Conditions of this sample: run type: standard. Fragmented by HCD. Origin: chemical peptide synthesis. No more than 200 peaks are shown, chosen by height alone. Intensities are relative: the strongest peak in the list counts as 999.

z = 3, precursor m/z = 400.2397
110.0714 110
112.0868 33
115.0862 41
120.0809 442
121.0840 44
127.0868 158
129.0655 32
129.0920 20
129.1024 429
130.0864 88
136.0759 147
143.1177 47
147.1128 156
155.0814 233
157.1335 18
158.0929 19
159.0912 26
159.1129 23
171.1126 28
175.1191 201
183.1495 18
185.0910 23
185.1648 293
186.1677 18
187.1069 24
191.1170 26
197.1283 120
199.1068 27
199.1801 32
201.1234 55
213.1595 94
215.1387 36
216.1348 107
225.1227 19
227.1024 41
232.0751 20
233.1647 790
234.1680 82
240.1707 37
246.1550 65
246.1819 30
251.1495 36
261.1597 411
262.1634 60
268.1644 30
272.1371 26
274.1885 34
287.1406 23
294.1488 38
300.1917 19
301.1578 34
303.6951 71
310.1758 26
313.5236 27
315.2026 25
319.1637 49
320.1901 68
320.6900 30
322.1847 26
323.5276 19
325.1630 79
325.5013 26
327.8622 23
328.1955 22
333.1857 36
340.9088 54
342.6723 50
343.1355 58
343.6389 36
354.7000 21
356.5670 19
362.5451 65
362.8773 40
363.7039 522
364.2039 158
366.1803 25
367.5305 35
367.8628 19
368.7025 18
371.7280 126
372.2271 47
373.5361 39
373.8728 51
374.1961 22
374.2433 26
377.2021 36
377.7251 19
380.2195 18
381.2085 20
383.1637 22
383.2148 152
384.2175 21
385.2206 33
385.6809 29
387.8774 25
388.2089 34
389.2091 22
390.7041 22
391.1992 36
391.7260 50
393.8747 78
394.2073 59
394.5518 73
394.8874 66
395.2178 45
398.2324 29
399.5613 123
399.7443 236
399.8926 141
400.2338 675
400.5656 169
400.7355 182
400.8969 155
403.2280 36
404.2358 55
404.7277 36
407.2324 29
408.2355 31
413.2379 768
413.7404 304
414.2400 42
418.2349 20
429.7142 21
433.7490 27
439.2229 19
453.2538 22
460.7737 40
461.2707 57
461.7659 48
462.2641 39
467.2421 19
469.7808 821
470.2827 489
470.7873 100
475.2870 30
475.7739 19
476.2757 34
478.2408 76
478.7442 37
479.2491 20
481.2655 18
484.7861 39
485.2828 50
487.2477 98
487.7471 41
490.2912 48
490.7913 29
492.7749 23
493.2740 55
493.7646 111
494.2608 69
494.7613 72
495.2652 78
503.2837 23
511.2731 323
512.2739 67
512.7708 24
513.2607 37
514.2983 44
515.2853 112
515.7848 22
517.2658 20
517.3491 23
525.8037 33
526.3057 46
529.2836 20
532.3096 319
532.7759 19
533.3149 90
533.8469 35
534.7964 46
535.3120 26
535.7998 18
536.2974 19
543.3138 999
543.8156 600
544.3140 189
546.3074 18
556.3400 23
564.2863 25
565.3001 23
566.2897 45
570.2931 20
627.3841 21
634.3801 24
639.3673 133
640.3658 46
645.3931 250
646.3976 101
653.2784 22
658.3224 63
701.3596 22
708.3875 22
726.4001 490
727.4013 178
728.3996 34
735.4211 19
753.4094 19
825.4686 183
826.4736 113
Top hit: IFIVSKQHAR
Assignment confidence: 0.99
Other possibilities: none
Modified residues: none; Molecular formula: C55H91N17O13; Monoisotopic mass: 1197.6982 Da; Precursor mass error: -0.8 ppm; Matched intensity: 55%; Precursor neutral mass: 1197.697 Da; Residues whose order the peaks leave open: none
Annotated peaks:
110.0714,Imm-H
112.0868,Imm-R-NH3
120.0809,Imm-F
121.0840,Imm-F M+1
158.0929,y1-NH3
159.1129,internal-VS-CO
175.1191,y1
185.1648,internal-IV-CO
186.1677,internal-IV-CO M+1
187.1069,internal-VS
213.1595,internal-IV
216.1348,internal-SK
233.1647,a2
234.1680,a2 M+1
246.1550,y2
261.1597,b2
262.1634,b2 M+1
300.1917,internal-IVS
313.5236,y8^3
315.2026,internal-VSK
320.1901,y5^2
320.6900,y5^2 M+1
354.7000,y6-H2O^2
362.5451,y9^3
362.8773,y9^3 M+1
363.7039,y6^2
364.2039,y6^2 M+1
374.2433,b3
383.2148,y3
384.2175,y3 M+1
404.2358,y7-H2O^2
404.7277,y7-NH3^2
413.2379,y7^2
413.7404,y7^2 M+1
414.2400,y7^2 M+2
460.7737,y8-H2O^2
461.2707,y8-NH3^2
469.7808,y8^2
470.2827,y8^2 M+1
470.7873,y8^2 M+2
511.2731,y4
512.2739,y4 M+1
534.7964,y9-NH3^2
543.3138,y9^2
543.8156,y9^2 M+1
544.3140,y9^2 M+2
639.3673,y5
640.3658,y5 M+1
708.3875,y6-H2O
726.4001,y6
727.4013,y6 M+1
728.3996,y6 M+2
825.4686,y7
826.4736,y7 M+1